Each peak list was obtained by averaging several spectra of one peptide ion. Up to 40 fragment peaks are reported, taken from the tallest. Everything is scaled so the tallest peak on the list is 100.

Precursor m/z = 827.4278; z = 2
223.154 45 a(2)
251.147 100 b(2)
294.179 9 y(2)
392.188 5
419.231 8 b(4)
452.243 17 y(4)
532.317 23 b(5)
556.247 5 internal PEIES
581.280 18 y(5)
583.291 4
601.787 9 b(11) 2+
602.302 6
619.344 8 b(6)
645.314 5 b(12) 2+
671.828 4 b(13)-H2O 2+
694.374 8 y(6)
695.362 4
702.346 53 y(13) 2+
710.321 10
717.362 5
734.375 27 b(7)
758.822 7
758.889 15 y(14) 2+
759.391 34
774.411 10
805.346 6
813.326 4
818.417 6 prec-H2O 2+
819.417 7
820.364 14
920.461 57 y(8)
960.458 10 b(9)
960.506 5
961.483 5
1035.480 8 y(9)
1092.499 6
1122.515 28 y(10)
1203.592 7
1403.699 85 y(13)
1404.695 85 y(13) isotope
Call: HLPAISDPEIESAFK - confident
Modified residues: none
Formula: C75H116N18O24

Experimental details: The sample comes from Zea mays. The peptide ions were fragmented by CID.